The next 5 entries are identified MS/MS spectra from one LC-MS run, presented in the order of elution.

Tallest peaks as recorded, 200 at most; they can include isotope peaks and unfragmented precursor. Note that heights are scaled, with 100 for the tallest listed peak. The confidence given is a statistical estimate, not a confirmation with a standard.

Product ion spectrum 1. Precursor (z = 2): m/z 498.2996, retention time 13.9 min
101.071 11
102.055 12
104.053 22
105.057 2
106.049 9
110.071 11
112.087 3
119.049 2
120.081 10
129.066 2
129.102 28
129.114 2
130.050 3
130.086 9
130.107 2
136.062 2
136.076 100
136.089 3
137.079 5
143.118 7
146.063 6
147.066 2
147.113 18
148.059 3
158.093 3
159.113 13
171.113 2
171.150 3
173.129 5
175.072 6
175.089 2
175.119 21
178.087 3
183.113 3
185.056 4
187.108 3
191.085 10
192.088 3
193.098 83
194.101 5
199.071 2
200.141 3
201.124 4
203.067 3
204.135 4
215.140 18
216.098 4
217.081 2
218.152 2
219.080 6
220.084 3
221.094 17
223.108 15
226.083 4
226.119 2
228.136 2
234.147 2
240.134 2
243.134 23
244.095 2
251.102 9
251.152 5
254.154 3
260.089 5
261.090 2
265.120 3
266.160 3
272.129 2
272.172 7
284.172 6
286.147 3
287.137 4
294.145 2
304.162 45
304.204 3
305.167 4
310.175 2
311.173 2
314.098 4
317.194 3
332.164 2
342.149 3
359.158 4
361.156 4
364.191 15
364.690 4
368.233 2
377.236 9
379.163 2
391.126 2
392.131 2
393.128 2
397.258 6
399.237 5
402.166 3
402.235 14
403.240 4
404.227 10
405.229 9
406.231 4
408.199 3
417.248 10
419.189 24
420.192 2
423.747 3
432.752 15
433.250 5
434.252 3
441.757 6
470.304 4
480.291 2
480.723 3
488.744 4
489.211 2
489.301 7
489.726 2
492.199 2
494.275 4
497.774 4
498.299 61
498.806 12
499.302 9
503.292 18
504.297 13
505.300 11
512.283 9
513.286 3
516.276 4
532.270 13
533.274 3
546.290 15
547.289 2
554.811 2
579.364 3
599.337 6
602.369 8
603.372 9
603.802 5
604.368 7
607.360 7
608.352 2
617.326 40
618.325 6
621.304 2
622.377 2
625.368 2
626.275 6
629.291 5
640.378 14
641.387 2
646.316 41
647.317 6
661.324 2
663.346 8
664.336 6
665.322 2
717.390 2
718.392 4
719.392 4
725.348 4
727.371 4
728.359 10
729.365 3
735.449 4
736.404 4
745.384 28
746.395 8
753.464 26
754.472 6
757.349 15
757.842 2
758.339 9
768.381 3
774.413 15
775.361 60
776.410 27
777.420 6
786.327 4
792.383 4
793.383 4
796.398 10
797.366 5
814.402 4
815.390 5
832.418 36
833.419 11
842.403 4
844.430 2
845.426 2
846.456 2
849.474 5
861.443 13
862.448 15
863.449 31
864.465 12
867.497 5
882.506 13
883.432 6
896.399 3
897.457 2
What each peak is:
immonium E: 102.055
immonium H: 110.071
y1-H2O: 129.102
y1-NH3: 130.086
y1: 147.113
a2: 215.140
b4-NH3 2+: 234.147
b2: 243.134
y2-H2O: 266.160
y2: 284.172
y6-H2O 2+: 368.233
y6 2+: 377.236
y3: 397.258
y7-H2O 2+: 432.752
y7-H2O 2+ iso1: 433.250
y7 2+: 441.757
y4-H2O: 494.275
precursor 2+: 498.299
y4: 512.283
y4 iso1: 513.286
b5: 599.337
y5: 640.378
y5 iso1: 641.387
y6-H2O: 735.449
y6: 753.464
y6 iso1: 754.472
y7: 882.506
Leading candidate: IEIKDLHK
Match confidence: 0.99
Alternative assignments: none found
Calculated mass: 994.5811 Da | Matched intensity: 19% | Organism: Cellulophaga lytica | Residues whose order the peaks leave open: none
Further peaks fit a co-eluting peptide: MSGDVVSAAR, 2+, precursor 496.75. Ions: y1 175.119, b2 219.080, y3 317.194, b4 391.126, y4 404.227, y5 503.292, y7 717.390, y8 774.413, y9 861.443

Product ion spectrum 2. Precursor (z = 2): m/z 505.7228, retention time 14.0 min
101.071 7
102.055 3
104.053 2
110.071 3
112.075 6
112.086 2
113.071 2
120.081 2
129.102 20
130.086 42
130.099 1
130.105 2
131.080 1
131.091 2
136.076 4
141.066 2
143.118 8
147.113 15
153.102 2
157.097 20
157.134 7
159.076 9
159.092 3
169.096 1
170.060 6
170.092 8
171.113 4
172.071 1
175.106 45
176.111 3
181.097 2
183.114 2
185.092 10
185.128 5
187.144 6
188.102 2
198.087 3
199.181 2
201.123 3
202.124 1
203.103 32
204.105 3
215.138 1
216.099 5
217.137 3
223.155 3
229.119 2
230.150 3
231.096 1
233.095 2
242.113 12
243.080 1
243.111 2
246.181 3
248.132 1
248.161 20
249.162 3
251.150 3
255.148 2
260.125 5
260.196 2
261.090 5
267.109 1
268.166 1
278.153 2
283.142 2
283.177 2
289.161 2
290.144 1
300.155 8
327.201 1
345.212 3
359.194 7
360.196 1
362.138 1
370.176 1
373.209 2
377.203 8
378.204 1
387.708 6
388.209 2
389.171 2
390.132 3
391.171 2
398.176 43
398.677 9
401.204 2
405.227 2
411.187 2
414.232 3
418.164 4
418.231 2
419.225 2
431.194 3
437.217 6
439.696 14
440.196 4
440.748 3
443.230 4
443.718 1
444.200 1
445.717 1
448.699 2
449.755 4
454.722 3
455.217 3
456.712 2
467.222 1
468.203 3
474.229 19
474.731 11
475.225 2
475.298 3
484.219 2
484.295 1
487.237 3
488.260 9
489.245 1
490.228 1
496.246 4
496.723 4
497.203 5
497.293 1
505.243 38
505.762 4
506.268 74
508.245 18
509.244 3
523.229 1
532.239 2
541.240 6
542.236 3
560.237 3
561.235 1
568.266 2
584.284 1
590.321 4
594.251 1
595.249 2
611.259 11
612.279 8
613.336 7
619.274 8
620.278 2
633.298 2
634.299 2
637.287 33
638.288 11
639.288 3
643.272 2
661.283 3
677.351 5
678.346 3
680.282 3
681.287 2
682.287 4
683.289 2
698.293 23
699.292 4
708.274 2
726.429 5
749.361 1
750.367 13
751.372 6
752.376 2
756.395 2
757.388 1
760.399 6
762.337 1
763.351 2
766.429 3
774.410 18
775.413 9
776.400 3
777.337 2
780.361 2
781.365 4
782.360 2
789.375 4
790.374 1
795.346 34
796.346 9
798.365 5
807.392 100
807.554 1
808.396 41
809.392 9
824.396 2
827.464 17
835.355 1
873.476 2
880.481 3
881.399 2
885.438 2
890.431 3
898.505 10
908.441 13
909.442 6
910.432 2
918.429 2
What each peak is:
immonium R-NH3: 112.086
immonium F: 120.081
a3: 188.102
b3-H2O: 198.087
b3: 216.099
y2: 290.144
y6-H2O 2+: 389.171
y6 2+: 398.176
y6 2+ iso1: 398.677
y3: 437.217
y7-H2O 2+: 439.696
y7-H2O 2+ iso1: 440.196
y7 2+: 448.699
y8-H2O 2+: 468.203
precursor-H2O 2+: 496.723
precursor-NH3 2+: 497.203
y4: 611.259
y5-H2O: 680.282
y5-H2O iso1: 681.287
y5: 698.293
y5 iso1: 699.292
y6-H2O: 777.337
y6: 795.346
y6 iso1: 796.346
Leading candidate: GGTPSC[+71.0371]FDR
Match confidence: 0.90
Alternative assignments: none found
Organism: Cellulophaga lytica
Further peaks fit a co-eluting peptide: TTGIEMETK, 2+, precursor 505.25. Ions: y1 147.113, b2 203.103, y2 248.161, b3 260.125, b4 373.209, y3 377.203, y4 508.245, y5 637.287, y6 750.367, b7 762.337, y7 807.392, y8 908.441

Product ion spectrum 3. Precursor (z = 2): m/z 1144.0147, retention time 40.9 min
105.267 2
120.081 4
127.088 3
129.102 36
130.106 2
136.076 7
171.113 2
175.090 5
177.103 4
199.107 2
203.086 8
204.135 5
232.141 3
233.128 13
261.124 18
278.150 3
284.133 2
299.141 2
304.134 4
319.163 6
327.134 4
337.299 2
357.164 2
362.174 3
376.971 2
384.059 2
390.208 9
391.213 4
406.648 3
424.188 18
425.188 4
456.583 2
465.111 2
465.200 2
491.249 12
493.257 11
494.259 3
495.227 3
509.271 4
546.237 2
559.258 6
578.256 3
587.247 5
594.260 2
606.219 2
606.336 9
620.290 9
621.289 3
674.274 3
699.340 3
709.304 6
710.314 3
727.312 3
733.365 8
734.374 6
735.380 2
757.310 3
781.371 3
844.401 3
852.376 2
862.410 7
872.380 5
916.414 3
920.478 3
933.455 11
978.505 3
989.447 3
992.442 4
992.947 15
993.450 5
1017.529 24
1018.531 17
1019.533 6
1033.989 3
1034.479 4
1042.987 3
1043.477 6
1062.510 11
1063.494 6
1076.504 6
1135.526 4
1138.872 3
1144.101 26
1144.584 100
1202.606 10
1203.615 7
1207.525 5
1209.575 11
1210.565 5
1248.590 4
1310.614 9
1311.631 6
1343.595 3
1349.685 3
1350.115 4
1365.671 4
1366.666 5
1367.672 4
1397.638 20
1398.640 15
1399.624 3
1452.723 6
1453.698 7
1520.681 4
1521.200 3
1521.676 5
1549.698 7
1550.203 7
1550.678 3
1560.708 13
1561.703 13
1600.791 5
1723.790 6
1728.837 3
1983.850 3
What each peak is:
immonium F: 120.081
y1-H2O: 129.102
y1-H2O iso1: 130.106
immonium Y: 136.076
a2: 175.090
b2: 203.086
y2: 204.135
b3: 304.134
y3: 319.163
int TPY: 362.174
int PYY: 424.188
int PYY iso1: 425.188
int STFE: 465.200
y5: 491.249
b5-H2O: 546.237
int PYYY: 587.247
y6: 620.290
y6 iso1: 621.289
y13 2+: 699.340
b6-H2O: 709.304
b6-H2O iso1: 710.314
b6: 727.312
y7: 733.365
y7 iso1: 734.374
y7 iso2: 735.380
y8-H2O: 844.401
y8: 862.410
b7-H2O: 872.380
y9-NH3: 916.414
y9: 933.455
y17 2+: 992.442
y18-H2O 2+: 1033.989
y18-NH3 2+: 1034.479
y18 2+: 1042.987
y10: 1062.510
b10-H2O: 1207.525
y11: 1209.575
y12: 1310.614
y13: 1397.638
y13 iso1: 1398.640
y14: 1560.708
y14 iso1: 1561.703
y15: 1723.790
y17: 1983.850
Leading candidate: AMTPYYYSTFEAEIETADGK
Match confidence: 0.99
Alternative assignments: none found
Calculated mass: 2286.0038 Da | Matched intensity: 40% | Organism: Cellulophaga lytica | Residues whose order the peaks leave open: A1-M2, P4-Y5, T16-A17, G19-K20

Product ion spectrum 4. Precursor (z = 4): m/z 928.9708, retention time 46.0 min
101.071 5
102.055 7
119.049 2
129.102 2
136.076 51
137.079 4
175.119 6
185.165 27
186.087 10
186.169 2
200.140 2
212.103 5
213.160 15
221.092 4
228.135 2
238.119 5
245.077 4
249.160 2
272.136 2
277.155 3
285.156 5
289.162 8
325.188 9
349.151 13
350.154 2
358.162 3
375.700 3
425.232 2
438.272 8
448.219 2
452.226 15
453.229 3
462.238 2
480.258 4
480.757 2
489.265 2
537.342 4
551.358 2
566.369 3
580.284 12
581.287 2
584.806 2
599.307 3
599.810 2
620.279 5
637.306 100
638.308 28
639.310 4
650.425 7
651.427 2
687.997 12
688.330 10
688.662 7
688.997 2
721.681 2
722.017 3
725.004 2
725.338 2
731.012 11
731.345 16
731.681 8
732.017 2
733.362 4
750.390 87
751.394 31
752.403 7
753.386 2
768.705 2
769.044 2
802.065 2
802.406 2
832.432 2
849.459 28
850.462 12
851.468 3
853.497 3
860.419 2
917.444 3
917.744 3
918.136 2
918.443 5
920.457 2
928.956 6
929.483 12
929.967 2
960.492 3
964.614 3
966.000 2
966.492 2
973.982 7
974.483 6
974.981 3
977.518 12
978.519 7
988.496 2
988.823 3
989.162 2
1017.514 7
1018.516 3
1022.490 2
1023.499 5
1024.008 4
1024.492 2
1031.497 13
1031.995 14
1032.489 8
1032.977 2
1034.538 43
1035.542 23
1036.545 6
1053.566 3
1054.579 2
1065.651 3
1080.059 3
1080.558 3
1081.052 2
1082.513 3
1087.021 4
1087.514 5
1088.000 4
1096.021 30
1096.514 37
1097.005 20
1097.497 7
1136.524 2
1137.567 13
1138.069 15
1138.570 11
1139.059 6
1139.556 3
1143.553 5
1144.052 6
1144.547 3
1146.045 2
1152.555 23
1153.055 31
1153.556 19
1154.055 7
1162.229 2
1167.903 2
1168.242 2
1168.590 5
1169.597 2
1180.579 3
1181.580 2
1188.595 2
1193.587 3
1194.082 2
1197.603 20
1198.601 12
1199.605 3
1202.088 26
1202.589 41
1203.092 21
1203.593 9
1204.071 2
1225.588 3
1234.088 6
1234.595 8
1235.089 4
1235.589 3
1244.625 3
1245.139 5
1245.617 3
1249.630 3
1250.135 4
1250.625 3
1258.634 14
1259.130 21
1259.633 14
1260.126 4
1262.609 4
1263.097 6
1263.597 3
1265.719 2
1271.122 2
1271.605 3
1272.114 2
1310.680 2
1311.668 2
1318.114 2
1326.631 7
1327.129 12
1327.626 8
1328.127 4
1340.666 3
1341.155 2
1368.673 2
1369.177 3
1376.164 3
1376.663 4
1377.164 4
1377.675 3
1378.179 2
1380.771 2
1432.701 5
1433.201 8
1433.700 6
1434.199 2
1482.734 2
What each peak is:
immonium Q: 101.071
immonium E: 102.055
immonium Y: 136.076
immonium Y iso1: 137.079
y1: 175.119
a2: 185.165
int GQ: 186.087
a2 iso1: 186.169
int NL-CO: 200.140
int PN: 212.103
b2: 213.160
int YG: 221.092
int NL: 228.135
int ED: 245.077
int LY-CO: 249.160
y2-NH3: 272.136
int LY: 277.155
int GQV: 285.156
y2: 289.162
int PNL: 325.188
int YGQ: 349.151
int YGQ iso1: 350.154
int LDE: 358.162
y6 2+: 375.700
y7 2+: 425.232
int PNLI: 438.272
int YGQV: 448.219
y3: 452.226
y3 iso1: 453.229
int LYGQ: 462.238
y8 2+: 489.265
b5: 537.342
int PNLIK: 566.369
y4: 580.284
y4 iso1: 581.287
y10 2+: 599.307
y10 2+ iso1: 599.810
y5-NH3: 620.279
y5: 637.306
y5 iso1: 638.308
y5 iso2: 639.310
b6: 650.425
b6 iso1: 651.427
y6-NH3: 733.362
y6: 750.390
y6 iso1: 751.394
y6 iso2: 752.403
y7-NH3: 832.432
y7: 849.459
y7 iso1: 850.462
y7 iso2: 851.468
y8-NH3: 960.492
b17 2+: 966.000
y8: 977.518
y8 iso1: 978.519
b26 3+: 988.496
b26 3+ iso1: 988.823
b26 3+ iso2: 989.162
y9-NH3: 1017.514
y9-NH3 iso1: 1018.516
y9: 1034.538
y9 iso1: 1035.542
y9 iso2: 1036.545
b9: 1065.651
b19 2+: 1080.059
b19 2+ iso1: 1080.558
b19 2+ iso2: 1081.052
b20 2+: 1137.567
b20 2+ iso1: 1138.069
b20 2+ iso2: 1138.570
y10-NH3: 1180.579
y10-NH3 iso1: 1181.580
b21-NH3 2+: 1193.587
b21-NH3 2+ iso1: 1194.082
y10: 1197.603
y10 iso1: 1198.601
y10 iso2: 1199.605
b21 2+: 1202.088
b21 2+ iso1: 1202.589
b21 2+ iso2: 1203.092
b21 2+ iso3: 1203.593
b22-H2O 2+: 1249.630
b22-H2O 2+ iso1: 1250.135
b22 2+: 1258.634
b22 2+ iso1: 1259.130
b22 2+ iso2: 1259.633
b22 2+ iso3: 1260.126
b11: 1265.719
y11: 1310.680
b24 2+: 1368.673
b24 2+ iso1: 1369.177
b25 2+: 1432.701
b25 2+ iso1: 1433.201
b25 2+ iso2: 1433.700
b25 2+ iso3: 1434.199
Leading candidate: IVPNLIKWTAEDGKSYDDLDELYGQVLGQYNR
Match confidence: 0.99
Alternative assignments: none found
Calculated mass: 3711.8421 Da | Matched intensity: 63% | Organism: Cellulophaga lytica | Residues whose order the peaks leave open: I1-V2, P3-L5, K7-T9, A10-E11, D12-D17, D18-L19

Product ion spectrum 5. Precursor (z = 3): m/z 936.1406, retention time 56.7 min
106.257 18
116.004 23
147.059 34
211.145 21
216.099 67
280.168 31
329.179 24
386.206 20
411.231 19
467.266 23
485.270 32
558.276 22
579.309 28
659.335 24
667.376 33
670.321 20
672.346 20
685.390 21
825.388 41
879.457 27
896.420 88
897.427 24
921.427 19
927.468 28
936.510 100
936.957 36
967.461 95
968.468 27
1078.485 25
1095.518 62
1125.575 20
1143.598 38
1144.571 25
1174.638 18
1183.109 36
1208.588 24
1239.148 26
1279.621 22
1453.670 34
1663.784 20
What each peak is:
int PI: 211.145
int AGS: 216.099
b5: 386.206
b6-H2O: 467.266
b6: 485.270
y5: 579.309
b8-H2O: 667.376
b8: 685.390
y7: 825.388
y8: 896.420
y8 iso1: 897.427
y9: 967.461
y9 iso1: 968.468
y10-NH3: 1078.485
y10: 1095.518
b12-H2O: 1125.575
b12: 1143.598
y11: 1208.588
y12: 1279.621
y13: 1453.670
Leading candidate: GAGSIVTVTEIDPIC[+71.0371]ALQAAMDGFEVK
Match confidence: 0.90
Alternative assignments: none found
Organism: Cellulophaga lytica

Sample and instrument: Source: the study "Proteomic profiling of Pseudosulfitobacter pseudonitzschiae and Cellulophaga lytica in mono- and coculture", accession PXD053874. The study's record names Cellulophaga lytica and Pseudosulfitobacter pseudonitzschiae. Experimental condition: material: cells from agar colonies; medium: RMAR agar (1.2% agar). Digestion of the proteins employed trypsin. The instrument in this experiment was Orbitrap Exploris 480; ions were fragmented by HCD.